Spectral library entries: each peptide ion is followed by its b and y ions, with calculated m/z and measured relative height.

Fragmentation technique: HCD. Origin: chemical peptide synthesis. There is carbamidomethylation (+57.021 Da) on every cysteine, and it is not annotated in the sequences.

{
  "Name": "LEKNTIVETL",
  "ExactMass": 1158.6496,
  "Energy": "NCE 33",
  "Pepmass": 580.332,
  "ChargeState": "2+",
  "peak_list": [[132.1019, 47, "y1"], [233.1496, 100, "y2"], [243.1339, 14, "b2"], [293.6634, 1, "b5^2"], [350.2054, 4, "b6^2"], [362.1922, 5, "y3"], [371.2289, 5, "b3"], [399.7396, 2, "b7^2"], [461.2606, 1, "y4"], [464.2609, 2, "b8^2"], [485.2718, 10, "b4"], [514.7848, 2, "b9^2"], [523.7900, 1, "y9^2"], [586.3195, 21, "b5"], [699.4036, 27, "b6"], [798.4720, 15, "b7"], [917.5302, 5, "y8"], [927.5146, 9, "b8"], [1028.5623, 3, "b9"], [1046.5729, 2, "y9"]]
}

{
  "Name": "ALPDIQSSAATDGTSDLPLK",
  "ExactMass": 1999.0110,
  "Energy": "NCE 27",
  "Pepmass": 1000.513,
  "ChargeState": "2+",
  "peak_list": [[147.1128, 5, "y1"], [185.1284, 6, "b2"], [260.1969, 2, "y2"], [357.2496, 33, "y3"], [397.2082, 11, "b4"], [470.3337, 13, "y4"], [510.2922, 14, "b5"], [585.3607, 4, "y5"], [638.3508, 10, "b6"], [672.3926, 4, "y6"], [725.3828, 5, "b7"], [745.8703, 3, "y15^2"], [802.4123, 3, "y16^2"], [812.4149, 4, "b8"], [830.4618, 16, "y8"], [883.4520, 3, "b9"], [908.4521, 100, "y18^2"], [945.4888, 14, "y9"], [954.4891, 4, "b10"], [1046.5364, 21, "y10"], [1117.5735, 25, "y11"], [1188.6107, 16, "y12"], [1275.6427, 21, "y13"], [1362.6747, 31, "y14"], [1490.7333, 20, "y15"], [1815.8971, 3, "y18"]]
}

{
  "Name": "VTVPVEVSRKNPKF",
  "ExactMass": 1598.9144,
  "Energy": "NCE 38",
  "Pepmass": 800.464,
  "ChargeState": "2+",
  "peak_list": [[201.1234, 52, "b2"], [391.2340, 16, "y3"], [397.2445, 7, "b4"], [650.8723, 58, "y11^2"], [717.9250, 8, "b13^2"], [876.5050, 15, "y7"], [975.5734, 21, "y8"], [1104.6160, 32, "y9"], [1203.6844, 23, "y10"], [1300.7372, 100, "y11"]]
}

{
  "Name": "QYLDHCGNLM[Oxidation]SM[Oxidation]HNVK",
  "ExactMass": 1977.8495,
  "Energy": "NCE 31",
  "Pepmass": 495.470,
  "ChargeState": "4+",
  "peak_list": [[147.1128, 71, "y1"], [246.1812, 10, "y2"], [292.1292, 6, "b2"], [360.2242, 30, "y3"], [366.1789, 35, "y6^2"], [439.6966, 12, "y7^2"], [487.2128, 72, "y12^3"], [496.2386, 22, "y8^2"], [497.2831, 43, "y4"], [525.5551, 98, "y13^3"], [551.2427, 9, "b9^2"], [563.2498, 100, "y14^3"], [581.7708, 26, "y10^2"], [617.6042, 7, "y15^3"], [644.3185, 8, "y5"], [661.7861, 50, "y11^2"], [730.3156, 20, "y12^2"], [731.3505, 81, "y6"], [878.3859, 20, "y7"]]
}

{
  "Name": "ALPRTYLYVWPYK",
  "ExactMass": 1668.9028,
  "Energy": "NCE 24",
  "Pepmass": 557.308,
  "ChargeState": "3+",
  "peak_list": [[147.1128, 5, "y1"], [185.1284, 14, "b2"], [310.1761, 2, "y2"], [407.2289, 9, "y3"], [539.3300, 3, "b5"], [593.3082, 12, "y4"], [632.3478, 2, "b10^2"], [692.3766, 11, "y5"], [702.3933, 4, "b6"], [743.3981, 100, "y11^2"], [815.4774, 8, "b7"], [855.4399, 7, "y6"], [978.5407, 3, "b8"]]
}